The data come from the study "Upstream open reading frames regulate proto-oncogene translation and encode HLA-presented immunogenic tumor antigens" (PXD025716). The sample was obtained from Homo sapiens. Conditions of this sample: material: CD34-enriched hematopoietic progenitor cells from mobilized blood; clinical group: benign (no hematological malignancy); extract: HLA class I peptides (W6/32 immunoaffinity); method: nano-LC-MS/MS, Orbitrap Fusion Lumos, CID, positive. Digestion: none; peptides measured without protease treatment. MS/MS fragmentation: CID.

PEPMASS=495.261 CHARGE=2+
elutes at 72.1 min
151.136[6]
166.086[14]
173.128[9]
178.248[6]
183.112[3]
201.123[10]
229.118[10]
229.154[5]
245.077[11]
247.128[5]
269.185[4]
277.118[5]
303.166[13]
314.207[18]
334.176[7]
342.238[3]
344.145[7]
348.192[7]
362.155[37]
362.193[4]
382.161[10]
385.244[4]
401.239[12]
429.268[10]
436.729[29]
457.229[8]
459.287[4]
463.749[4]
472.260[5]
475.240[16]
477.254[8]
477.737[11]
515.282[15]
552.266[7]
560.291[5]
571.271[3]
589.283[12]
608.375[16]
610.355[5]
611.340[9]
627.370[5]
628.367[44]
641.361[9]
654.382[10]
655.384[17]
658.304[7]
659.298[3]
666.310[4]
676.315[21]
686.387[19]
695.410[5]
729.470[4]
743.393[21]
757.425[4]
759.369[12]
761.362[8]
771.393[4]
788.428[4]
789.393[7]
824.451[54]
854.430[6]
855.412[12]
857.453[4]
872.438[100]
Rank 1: SLLSNLDEV, moderate, 80% or SIISNLDEV, very weak, 20%
The I/L forms fit the peaks equally well.
Precursor neutral mass: 988.507 Da
Fragment annotation, taking the likeliest candidate: a(2) (173.13) | b(2)-H2O (183.11) | b(2) (201.12) | y(2)-H2O (229.12) | int DE (245.08) | y(2) (247.13) | b(3) (314.21) | y(3)-H2O (344.15) | y(3) (362.16) | b(4) (401.24) | y(4)-H2O (457.23) | y(4) (475.24) | b(5) (515.28) | y(5)-H2O (571.27) | y(5) (589.28) | b(6)-H2O (610.36) | b(6)-NH3 (611.34) | b(6) (628.37) | y(6)-H2O (658.30) | y(6) (676.32) | b(7) (743.39) | y(7)-H2O (771.39) | y(7) (789.39) | b(8)-H2O (854.43) | b(8)-NH3 (855.41) | b(8) (872.44)